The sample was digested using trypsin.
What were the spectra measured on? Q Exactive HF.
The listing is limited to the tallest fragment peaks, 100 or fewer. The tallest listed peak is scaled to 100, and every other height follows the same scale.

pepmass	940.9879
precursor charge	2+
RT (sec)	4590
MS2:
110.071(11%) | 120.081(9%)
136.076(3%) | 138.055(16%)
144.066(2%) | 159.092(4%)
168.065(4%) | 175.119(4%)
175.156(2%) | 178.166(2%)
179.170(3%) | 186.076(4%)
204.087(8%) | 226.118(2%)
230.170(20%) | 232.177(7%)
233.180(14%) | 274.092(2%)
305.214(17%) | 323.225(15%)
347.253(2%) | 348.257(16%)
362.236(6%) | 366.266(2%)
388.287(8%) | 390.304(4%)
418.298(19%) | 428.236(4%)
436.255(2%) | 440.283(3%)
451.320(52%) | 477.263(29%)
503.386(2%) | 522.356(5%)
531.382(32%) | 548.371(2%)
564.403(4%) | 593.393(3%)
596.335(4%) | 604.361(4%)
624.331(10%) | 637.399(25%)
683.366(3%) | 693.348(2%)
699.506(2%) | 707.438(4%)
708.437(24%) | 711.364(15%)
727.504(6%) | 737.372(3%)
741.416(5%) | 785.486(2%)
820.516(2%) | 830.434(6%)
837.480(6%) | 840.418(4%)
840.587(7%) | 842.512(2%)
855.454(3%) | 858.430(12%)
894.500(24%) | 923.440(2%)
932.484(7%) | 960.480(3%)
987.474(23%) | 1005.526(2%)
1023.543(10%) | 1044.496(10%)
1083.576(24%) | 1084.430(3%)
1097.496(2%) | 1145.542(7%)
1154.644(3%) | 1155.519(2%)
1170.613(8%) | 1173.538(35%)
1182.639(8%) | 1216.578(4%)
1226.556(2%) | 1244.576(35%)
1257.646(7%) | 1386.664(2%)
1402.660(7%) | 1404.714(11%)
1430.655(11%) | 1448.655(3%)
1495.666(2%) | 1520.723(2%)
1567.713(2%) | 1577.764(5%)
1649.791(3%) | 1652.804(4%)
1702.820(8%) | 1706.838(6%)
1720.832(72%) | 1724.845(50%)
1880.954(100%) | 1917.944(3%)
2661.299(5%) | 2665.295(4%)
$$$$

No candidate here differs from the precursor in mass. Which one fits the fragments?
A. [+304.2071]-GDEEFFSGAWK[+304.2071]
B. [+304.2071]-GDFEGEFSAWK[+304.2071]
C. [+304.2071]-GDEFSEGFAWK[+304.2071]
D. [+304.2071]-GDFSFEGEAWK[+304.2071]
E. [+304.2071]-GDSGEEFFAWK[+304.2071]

[+304.2071]-GDFSFEGEAWK[+304.2071], choice D.

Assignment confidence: secure, 99%
Explained peaks:
451.32 y1
1173.54 b8
1244.58 b9
477.26 b2
637.40 y2
708.44 y3
894.50 y5
987.47 b6
305.21 whole tag
711.36 b4
858.43 b5
1430.66 b10
1404.71 y9
1023.54 y6
1044.50 b7
624.33 b3
120.08 imm. F
1170.61 y7
1145.54 a8
1257.65 y8
1402.66 a10
837.48 y4
830.43 a5
362.24 b1
596.34 a3
159.09 imm. W
1216.58 a9
840.42 b5-H2O
683.37 a4
693.35 b4-H2O
1005.53 y6-H2O
1226.56 b9-H2O
1155.52 b8-H2O